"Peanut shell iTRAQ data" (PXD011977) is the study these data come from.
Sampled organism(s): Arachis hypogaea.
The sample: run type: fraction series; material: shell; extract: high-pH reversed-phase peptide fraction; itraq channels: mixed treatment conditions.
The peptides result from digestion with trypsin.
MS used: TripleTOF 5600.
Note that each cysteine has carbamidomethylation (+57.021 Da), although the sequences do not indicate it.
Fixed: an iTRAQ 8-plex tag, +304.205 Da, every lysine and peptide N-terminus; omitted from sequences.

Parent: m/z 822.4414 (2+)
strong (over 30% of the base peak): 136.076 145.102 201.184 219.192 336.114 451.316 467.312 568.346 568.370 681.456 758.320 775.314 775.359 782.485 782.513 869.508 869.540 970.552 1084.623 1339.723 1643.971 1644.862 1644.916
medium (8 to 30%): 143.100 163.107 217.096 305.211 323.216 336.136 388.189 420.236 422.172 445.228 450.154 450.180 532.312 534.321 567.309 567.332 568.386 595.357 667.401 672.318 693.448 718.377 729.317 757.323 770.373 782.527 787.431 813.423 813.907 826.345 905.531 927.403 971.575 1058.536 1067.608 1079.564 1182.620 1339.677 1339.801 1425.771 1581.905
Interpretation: FDATPDEIK
Estimated probability: 90%
Also possible: none
Calculated monoisotopic mass: 1642.9028 Da | Mass error: -21.0 ppm | Intensity explained: 5% | Backbone bonds with an ion: 4 of 8 | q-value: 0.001 | Observed mass: 1642.868 Da
Assigned peaks:
  451.316 y1
  693.448 y3
  905.531 y5
  567.309 b2
  305.211 cleaved tag